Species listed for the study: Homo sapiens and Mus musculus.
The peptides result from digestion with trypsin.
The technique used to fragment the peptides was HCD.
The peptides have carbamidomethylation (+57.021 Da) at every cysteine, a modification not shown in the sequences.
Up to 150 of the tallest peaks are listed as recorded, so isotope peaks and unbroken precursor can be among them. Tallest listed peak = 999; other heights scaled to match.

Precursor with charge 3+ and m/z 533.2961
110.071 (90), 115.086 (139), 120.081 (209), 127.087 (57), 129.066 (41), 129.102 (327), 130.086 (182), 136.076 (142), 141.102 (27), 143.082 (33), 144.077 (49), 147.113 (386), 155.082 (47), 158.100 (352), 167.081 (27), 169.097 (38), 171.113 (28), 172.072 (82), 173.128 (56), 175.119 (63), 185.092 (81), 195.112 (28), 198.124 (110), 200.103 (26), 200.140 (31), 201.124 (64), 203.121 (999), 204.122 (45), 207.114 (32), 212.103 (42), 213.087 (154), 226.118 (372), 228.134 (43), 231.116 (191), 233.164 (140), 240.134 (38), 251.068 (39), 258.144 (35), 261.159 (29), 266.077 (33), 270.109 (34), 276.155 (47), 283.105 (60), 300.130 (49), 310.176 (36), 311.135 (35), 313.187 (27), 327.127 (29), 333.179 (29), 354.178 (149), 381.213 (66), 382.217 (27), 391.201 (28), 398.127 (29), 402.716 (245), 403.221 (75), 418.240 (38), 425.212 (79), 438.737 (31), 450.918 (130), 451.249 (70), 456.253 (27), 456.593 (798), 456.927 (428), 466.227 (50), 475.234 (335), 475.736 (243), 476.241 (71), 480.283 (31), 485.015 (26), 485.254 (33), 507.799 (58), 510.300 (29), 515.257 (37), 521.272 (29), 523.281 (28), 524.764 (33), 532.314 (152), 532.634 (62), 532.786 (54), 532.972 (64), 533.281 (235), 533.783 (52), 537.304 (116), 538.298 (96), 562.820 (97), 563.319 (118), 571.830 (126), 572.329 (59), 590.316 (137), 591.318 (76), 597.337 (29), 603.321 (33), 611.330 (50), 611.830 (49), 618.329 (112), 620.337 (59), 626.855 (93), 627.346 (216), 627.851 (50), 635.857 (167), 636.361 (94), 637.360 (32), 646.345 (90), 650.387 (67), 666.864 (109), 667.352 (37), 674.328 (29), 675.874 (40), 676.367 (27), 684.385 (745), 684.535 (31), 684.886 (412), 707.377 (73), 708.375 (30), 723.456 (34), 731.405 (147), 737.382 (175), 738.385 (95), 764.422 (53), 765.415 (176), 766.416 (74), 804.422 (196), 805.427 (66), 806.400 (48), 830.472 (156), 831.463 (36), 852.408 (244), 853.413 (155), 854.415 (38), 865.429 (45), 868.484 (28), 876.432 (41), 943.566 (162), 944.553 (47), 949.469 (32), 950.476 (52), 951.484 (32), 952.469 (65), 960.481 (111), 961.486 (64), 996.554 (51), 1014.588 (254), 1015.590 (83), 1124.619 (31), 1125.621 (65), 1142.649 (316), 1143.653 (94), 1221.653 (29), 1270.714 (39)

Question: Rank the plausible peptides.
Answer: MVPQQALVIREGEK - confident

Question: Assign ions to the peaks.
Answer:
147.113: y1 +K
276.155: y2 +E
333.179: y3 +G
731.405: y6 +IRE
830.472: y7 +V
943.566: y8 +L
1014.588: y9 +A
507.799: y9^2
1142.649: y10 +Q
571.830: y10^2
1270.714: y11 +Q
635.857: y11^2
684.385: y12^2 +P
456.593: y12^3
231.116: b2 +MV
129.102: y1-H2O
130.086: y1-NH3
258.144: y2-H2O
1125.621: y10-NH3
562.820: y10-H2O^2
563.319: y10-NH3^2
626.855: y11-H2O^2
627.346: y11-NH3^2
675.874: y12-NH3^2
203.121: a2
313.187: internal-QAL
354.178: internal-PQQ
425.212: internal-PQQA
456.253: internal-IREG
538.298: internal-PQQAL
204.122: a2 isotope
456.927: y12^3 isotope
572.329: y10^2 isotope
627.851: y11-NH3^2 isotope
636.361: y11^2 isotope
684.886: y12^2 isotope
1015.590: y9 isotope
1143.653: y10 isotope